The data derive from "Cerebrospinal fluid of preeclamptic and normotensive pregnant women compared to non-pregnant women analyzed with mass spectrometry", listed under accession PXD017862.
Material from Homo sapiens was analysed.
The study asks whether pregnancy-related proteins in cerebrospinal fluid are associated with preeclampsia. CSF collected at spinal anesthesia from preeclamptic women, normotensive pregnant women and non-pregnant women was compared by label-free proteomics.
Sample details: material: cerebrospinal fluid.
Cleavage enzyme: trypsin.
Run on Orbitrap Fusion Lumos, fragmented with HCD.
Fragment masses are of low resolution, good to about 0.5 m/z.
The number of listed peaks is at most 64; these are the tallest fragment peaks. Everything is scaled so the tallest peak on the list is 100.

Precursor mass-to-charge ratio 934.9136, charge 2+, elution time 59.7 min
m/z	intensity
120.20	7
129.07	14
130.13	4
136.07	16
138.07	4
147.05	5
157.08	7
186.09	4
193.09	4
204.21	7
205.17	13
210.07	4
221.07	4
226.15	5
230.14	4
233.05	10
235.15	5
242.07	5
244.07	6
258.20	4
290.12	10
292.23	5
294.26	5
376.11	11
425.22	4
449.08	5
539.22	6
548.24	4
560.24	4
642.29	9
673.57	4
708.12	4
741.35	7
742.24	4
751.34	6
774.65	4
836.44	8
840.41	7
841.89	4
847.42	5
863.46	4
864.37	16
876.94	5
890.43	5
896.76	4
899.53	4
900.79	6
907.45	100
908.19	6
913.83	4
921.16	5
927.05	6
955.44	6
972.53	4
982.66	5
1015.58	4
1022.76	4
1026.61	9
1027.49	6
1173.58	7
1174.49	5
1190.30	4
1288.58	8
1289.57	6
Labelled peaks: 136.07: immonium Y, 129.07: y1-H2O, 205.17: a2, 376.11: y3, 233.05: b2, 290.12: b3, 642.29: y5, 1026.61: y9, 1288.58: y11, 120.20: immonium F, 840.41: y7, 741.35: y6, 1173.58: y10, 1027.49: y9 iso1, 1289.57: y11 iso1, 539.22: y4, 955.44: y8, 147.05: y1, 1174.49: y10 iso1, 258.20: y2-NH3, 425.22: a4, 742.24: y6 iso1
ID: TMGYQDFADVVCYTQK, 0.99
PTMs: none
Chemical formula: C82H121N19O27S2
Mass error: +0.3 ppm
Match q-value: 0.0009
From protein: Complement factor I (CFI, P05156)
Protein's organism: Homo sapiens
Precursor neutral mass: 1867.813 Da
Order not shown by the fragments: T1-M2, Y4-Q5, T14-Q15